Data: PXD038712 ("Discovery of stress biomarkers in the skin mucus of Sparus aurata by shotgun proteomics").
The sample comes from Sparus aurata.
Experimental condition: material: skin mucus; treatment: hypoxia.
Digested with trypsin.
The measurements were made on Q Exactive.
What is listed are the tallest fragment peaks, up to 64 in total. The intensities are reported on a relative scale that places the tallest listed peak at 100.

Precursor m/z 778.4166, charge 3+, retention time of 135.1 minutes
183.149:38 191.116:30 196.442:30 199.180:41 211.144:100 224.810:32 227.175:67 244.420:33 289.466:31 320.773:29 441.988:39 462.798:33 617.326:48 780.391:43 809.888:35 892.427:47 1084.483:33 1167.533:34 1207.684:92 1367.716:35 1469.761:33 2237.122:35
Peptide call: IILPLPPIDHSEIDYPPFEK (confidence 60%)
Observed mass: 2332.228 Da
Interpreted peaks:
183.149 38 unknown
191.116 30 unknown
196.442 30 unknown
199.180 41 a_2
211.144 100 unknown
224.810 32 unknown
227.175 67 b_2
244.420 33 unknown
289.466 31 unknown
320.773 29 unknown
441.988 39 unknown
462.798 33 unknown
617.326 48 y_5
780.391 43 y_6
809.888 35 unknown
892.427 47 y_15²⁺
1084.483 33 unknown
1167.533 34 unknown
1207.684 92 unknown
1367.716 35 unknown
1469.761 33 unknown
2237.122 35 unknown